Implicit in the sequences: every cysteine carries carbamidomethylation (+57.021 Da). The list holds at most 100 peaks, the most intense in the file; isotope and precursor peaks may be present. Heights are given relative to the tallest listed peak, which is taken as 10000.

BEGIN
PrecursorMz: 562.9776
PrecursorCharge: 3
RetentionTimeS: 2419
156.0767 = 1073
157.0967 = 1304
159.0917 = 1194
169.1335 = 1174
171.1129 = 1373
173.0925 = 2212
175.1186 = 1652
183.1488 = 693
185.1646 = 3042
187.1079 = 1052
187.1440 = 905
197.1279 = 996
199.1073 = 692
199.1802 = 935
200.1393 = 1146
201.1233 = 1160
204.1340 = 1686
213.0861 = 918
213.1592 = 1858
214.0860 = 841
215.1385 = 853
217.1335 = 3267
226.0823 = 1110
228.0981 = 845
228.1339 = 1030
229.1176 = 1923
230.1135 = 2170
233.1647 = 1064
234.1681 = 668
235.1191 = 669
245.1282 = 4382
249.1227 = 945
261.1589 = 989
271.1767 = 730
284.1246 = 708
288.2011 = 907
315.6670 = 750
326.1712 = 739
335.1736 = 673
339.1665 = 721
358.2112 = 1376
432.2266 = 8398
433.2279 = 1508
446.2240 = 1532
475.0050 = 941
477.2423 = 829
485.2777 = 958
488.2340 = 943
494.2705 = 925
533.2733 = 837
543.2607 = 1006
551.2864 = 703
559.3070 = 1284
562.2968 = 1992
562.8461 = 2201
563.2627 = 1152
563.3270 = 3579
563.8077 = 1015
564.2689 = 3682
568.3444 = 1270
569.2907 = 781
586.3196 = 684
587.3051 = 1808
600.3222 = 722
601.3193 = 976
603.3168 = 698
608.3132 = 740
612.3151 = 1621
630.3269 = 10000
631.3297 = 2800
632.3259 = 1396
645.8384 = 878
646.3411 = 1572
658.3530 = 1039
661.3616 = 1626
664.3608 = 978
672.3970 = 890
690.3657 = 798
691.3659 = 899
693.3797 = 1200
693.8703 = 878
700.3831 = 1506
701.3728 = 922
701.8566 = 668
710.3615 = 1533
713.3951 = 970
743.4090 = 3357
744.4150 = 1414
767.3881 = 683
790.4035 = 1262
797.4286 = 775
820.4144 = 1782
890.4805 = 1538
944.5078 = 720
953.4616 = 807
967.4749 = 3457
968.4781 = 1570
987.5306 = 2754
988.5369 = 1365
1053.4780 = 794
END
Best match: LVESTGIPFLPTPMGK 0.99
PTMs: none
Chemical formula: C78H127N17O22S
Observed mass: 1685.911 Da
Identified fragments: 204.13 y2, 335.17 y3, 432.23 y4, 533.27 y5, 630.33 y6, 315.67 y6^2+, 743.41 y7, 890.48 y8, 987.53 y9, 494.27 y9^2+, 213.16 b2, 587.31 b6, 700.38 b7, 944.51 b9, 187.11 y2-NH3, 612.32 y6-H2O, 664.36 y13-H2O^2+, 569.29 b6-H2O, 185.16 a2, 559.31 a6, 358.21 IPF internal, 433.23 y4 isotope, 631.33 y6 isotope, 744.42 y7 isotope, 988.54 y9 isotope

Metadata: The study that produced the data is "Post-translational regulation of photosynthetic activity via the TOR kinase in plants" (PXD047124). In terms of species, the sample is from Nicotiana benthamiana. The sample: material: leaf; treatment: AZD-8055 (TOR inhibitor); dose: 10 µM. For digestion, trypsin was used. Recorded with HCD fragmentation (instrument: Q Exactive).